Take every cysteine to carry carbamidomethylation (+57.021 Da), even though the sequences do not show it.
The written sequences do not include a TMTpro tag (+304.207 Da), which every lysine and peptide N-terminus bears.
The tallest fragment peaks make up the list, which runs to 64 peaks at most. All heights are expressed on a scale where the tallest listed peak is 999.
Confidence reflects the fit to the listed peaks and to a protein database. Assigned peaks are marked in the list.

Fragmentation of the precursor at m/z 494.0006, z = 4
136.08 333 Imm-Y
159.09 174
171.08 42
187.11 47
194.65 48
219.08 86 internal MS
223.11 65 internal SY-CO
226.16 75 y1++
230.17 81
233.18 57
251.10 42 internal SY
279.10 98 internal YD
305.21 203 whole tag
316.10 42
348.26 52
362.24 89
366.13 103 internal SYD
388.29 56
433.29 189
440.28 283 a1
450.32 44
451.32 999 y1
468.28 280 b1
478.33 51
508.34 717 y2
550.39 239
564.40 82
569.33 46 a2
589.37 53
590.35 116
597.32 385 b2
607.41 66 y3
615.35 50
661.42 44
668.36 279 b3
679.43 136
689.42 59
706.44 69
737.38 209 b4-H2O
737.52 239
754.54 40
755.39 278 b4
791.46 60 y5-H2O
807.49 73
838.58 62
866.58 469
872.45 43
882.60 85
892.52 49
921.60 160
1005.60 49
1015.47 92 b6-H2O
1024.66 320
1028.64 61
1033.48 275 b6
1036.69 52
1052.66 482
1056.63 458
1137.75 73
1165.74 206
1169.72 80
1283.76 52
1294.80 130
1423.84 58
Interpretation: YEASYDMSDVGK
ID confidence: very strong
Modified residues: only the fixed ones
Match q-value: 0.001
Protein: ATP-dependent 6-phosphofructokinase, platelet type (Pfkp, P47860)
Protein's organism: Rattus norvegicus
Observed mass: 1971.973 Da
Order not shown by the fragments: Y5-D6, M7-D9

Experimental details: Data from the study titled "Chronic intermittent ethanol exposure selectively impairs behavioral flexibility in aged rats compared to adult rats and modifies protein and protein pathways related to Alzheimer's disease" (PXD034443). The sample was taken from Rattus norvegicus. Experimental condition: material: hippocampus; time: aged (70 weeks old at start); tmt mix: ethanol gavage and water gavage rats; fraction: 19. enzyme=trypsin. Mass spectrometer: Q Exactive HF.